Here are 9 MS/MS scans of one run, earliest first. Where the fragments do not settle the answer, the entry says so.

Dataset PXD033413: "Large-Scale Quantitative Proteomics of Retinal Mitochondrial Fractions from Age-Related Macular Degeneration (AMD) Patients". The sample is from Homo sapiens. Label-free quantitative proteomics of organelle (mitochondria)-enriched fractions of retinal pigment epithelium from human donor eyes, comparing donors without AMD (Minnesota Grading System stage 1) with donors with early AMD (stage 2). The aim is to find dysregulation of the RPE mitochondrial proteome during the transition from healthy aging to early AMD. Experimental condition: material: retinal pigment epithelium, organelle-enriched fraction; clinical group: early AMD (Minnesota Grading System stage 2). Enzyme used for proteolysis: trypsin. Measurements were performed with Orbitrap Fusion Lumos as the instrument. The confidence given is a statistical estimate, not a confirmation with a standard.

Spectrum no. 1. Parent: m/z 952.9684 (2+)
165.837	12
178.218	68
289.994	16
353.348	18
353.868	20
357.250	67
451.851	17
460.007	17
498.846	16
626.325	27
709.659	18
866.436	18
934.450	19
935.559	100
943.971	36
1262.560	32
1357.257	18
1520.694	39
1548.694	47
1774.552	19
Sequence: not identified

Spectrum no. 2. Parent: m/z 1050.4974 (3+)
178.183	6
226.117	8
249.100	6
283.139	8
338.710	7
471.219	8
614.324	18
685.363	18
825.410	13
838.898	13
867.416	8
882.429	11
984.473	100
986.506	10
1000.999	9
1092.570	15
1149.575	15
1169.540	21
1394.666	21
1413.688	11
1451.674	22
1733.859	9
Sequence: unassigned

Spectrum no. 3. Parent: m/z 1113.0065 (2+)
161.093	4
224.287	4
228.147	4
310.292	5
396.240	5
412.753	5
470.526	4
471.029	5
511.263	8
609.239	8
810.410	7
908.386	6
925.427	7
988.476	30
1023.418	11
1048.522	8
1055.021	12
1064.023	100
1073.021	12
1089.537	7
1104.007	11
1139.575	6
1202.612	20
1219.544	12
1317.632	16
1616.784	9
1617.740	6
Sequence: unidentified

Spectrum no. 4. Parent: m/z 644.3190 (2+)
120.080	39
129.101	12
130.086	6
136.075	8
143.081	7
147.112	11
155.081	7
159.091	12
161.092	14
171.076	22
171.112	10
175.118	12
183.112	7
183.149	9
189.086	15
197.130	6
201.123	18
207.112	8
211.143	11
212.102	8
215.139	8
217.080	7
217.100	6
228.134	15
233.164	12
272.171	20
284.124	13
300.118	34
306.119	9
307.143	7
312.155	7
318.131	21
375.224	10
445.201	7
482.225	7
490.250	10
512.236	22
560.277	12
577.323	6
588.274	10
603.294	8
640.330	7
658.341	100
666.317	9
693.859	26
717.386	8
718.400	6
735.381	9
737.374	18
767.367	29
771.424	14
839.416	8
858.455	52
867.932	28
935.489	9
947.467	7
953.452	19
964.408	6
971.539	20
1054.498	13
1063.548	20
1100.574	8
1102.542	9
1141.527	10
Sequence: no peptide assigned
Several fragments fit a peptide of similar m/z: TSEISIPADLDK/2 at m/z 644.83, with y1+ 147.11, b2+ 189.09, b3+ 318.13, y3+ 375.22, y4+ 490.25, y6+ 658.34, y7+ 771.42, y8+ 858.46, y9+ 971.54

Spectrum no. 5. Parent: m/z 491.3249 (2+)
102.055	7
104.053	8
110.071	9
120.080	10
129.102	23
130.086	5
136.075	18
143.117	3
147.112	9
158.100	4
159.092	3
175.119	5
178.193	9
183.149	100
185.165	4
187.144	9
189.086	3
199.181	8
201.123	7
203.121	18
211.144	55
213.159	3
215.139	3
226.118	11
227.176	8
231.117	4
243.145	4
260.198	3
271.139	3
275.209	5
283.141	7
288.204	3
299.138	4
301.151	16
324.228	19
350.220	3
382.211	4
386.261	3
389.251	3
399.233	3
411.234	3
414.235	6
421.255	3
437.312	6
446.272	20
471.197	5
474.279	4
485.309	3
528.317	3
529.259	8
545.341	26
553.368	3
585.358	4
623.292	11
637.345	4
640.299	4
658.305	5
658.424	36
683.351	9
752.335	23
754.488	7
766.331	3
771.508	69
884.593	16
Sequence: unknown

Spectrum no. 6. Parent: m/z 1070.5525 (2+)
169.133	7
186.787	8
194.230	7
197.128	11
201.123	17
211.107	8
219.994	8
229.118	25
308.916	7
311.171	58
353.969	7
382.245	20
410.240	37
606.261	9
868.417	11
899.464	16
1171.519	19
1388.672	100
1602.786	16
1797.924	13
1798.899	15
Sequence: not identified

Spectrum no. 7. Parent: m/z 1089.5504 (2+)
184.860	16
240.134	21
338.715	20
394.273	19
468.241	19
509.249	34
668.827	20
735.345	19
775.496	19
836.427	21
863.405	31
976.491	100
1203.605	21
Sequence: unknown

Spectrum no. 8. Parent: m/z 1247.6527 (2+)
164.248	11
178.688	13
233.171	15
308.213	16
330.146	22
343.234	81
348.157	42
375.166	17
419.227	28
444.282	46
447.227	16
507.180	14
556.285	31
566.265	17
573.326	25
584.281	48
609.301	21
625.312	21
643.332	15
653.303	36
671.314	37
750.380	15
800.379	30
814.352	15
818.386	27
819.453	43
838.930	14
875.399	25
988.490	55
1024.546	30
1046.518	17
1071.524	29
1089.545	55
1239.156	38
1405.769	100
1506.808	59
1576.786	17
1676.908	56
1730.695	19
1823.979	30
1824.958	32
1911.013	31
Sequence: unassigned

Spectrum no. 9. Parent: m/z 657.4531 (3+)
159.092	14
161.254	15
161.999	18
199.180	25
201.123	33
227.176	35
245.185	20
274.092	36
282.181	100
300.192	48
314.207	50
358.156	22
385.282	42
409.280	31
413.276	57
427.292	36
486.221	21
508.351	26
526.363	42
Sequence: no reliable match